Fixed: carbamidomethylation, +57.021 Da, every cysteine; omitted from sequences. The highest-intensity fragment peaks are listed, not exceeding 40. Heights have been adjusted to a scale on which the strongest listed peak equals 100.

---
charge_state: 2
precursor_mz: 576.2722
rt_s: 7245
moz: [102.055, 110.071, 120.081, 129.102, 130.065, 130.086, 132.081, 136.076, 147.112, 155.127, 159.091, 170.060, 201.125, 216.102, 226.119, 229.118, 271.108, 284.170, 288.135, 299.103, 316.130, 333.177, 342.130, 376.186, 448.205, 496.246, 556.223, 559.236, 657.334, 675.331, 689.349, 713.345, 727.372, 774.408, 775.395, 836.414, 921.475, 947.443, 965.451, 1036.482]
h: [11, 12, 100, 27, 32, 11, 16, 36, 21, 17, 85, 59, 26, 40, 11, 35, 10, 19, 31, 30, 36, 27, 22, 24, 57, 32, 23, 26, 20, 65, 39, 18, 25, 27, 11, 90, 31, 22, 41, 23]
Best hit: WEFLQDGEK [99%]
Chemical formula: C53H74N12O17; Cleavages seen: 6 of 8; From protein: ADP-ribosylhydrolase ARH1 (ADPRH, P54922); Position in protein: 24-32; Species: Homo sapiens
Explained peaks:
102.055,imm. E
120.081,imm. F
129.102,y1-H2O
130.086,y1-NH3
147.112,y1
159.091,imm. W
288.135,a2
316.130,b2
333.177,y3
448.205,y4
559.236,y5-NH3
689.349,y6
836.414,y7
947.443,y8-H2O
965.451,y8

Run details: The sample was obtained from Homo sapiens. Recorded for this sample: material: FFPE prostate tissue; extract: whole cell protein extract; method: super-SILAC spike-in, SAX fractionation, Q Exactive. Peptides were produced with trypsin as the protease. Spectra were acquired by HCD fragmentation.